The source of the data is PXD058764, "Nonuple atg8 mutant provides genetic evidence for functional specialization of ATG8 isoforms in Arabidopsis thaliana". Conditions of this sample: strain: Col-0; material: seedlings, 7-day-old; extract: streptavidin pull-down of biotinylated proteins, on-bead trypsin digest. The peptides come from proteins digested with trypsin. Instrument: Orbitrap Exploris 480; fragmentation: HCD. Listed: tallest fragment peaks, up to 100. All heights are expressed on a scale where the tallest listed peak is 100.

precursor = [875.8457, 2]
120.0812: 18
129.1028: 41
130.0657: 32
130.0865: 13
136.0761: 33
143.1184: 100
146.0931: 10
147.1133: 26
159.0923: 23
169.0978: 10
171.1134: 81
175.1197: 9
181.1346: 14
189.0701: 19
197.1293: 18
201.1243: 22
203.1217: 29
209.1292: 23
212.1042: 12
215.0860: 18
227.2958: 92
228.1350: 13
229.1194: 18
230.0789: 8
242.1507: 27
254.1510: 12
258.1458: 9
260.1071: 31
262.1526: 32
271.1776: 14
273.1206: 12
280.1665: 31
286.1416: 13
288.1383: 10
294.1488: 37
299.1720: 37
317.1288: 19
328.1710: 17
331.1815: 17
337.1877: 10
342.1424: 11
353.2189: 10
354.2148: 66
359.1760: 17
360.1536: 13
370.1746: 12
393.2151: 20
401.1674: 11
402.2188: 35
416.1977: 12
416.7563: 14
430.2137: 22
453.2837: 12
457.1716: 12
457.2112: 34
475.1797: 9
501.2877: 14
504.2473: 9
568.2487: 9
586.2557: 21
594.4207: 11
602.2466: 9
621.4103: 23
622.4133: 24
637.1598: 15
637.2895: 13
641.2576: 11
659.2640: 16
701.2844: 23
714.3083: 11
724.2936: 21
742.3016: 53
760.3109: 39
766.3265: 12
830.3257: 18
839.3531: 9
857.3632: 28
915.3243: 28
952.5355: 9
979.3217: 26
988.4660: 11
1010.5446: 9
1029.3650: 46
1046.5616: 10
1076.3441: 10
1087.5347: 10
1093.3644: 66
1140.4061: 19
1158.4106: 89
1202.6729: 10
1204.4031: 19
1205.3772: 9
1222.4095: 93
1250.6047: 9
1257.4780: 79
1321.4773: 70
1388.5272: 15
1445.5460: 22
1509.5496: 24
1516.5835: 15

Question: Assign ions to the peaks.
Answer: 143.12 [a2+], 1222.41 [y9+], 1158.41 [y9-CH4SO+], 171.11 [b2+], 1257.48 [y10-CH4SO+], 1321.48 [y10+], 1093.36 [y8+], 1029.37 [y8-CH4SO+], 129.10 [y1-H2O+], 299.17 [b4+], 294.15 [y2+], 402.22 [a5+], 457.21 [y3+], 136.08 [immonium Y], 260.11 [AGM internal], 915.32 [y7-CH4SO+], 242.15 [b3+], 979.32 [y7+], 147.11 [y1+], 1509.55 [y12+], 701.28 [y5+], 430.21 [b5+], 1445.55 [y12-CH4SO+], 586.26 [y4+], 393.22 [y3-CH4SO+], 1204.40 [y9-H2O+], 830.33 [y6+], 359.18 [AGMV internal], 1516.58 [y13-CH4SO+], 1388.53 [y11-CH4SO+], 271.18 [a4+], 130.09 [y1-NH3+], 766.33 [y6-CH4SO+], 288.14 [GMV internal], 1076.34 [y8-NH3+], 1205.38 [y9-NH3+], 568.25 [y4-H2O+]

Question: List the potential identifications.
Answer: GLAGMVENC(mmts)EDEYM(ox)K
How sure: almost certain, 99%
Lower-ranked matches: -